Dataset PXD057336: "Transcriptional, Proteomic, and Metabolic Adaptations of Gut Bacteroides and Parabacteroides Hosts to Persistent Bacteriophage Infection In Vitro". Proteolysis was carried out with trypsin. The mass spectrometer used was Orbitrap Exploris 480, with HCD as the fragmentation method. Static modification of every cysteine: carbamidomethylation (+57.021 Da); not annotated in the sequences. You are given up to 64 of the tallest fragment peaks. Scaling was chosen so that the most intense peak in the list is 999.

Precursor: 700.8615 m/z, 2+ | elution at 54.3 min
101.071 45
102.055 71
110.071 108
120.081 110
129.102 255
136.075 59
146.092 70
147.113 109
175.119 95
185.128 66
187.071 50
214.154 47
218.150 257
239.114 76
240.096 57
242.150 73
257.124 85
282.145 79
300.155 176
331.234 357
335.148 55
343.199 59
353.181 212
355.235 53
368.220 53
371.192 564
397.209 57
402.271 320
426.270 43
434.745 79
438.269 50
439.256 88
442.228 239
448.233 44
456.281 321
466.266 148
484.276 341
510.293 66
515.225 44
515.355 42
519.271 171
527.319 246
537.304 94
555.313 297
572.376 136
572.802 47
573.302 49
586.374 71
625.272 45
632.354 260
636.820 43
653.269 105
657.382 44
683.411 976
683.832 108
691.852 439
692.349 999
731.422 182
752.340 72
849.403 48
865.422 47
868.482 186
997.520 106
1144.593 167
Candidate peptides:
* QQFEHVIAICR [75%]
* QQFEHVIALCR [25%]
I/L variants: identical fragment masses.
Neutral mass: 1399.708 Da
Fragment ions (best match): 101.071 (a1), 102.055 (imm E), 110.071 (imm H), 120.081 (imm F), 175.119 (y1), 239.114 (b2-18), 240.096 (b2-17), 257.124 (b2), 335.148 (y2), 434.745 (y7^2+), 448.233 (y3), 515.225 (b4-18), 519.271 (y4), 572.802 (y9^2+), 573.302 (y9^2+ M+1), 632.354 (y5), 653.269 (b5-17), 691.852 (prec-18^2+), 692.349 (prec-17^2+), 731.422 (y6), 752.340 (b6-17), 865.422 (b7-17), 868.482 (y7), 997.520 (y8), 1144.593 (y9)